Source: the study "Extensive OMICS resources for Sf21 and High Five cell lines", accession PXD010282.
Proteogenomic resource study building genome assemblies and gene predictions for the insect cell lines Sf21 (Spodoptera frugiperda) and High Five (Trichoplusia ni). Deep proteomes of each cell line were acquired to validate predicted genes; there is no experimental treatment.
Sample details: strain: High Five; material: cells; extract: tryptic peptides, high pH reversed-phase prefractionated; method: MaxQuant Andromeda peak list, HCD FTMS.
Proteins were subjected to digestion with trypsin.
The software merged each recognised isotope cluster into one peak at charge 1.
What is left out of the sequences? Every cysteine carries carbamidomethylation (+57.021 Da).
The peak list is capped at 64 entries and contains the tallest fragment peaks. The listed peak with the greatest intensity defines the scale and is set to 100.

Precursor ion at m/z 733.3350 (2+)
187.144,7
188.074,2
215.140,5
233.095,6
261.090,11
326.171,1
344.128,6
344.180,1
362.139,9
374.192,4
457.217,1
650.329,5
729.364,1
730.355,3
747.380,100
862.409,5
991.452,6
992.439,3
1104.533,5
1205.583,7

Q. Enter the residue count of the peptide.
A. It contains 12 residues.

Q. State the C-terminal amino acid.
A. The residue is arginine (R).

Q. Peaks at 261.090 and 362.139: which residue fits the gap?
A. The gap amounts to 101.049; the matching residue is threonine (T) at residue mass 101.048.

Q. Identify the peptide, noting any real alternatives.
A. METLEDPPTYNR (0.99)

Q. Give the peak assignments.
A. 650.329 y5; 747.380 y6; 374.192 y6++; 862.409 y7; 991.452 y8; 1104.533 y9; 1205.583 y10; 261.090 b2; 362.139 b3; 729.364 y6-H2O; 730.355 y6-NH3; 344.128 b3-H2O; 457.217 b4-H2O; 233.095 a2; 187.144 internal TL-CO; 215.140 internal TL; 326.171 internal ETL-H2O; 344.180 internal ETL

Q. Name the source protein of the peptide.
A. V-type proton ATPase subunit a (LOC118268468, A0A9R0F6C3, Spodoptera frugiperda), residues 371 to 382; number of other genes with the same peptide: 2.

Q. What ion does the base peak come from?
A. Ion: y6. m/z: 747.380. Corresponds to the last 6 residues (PPTYNR), charge 1+.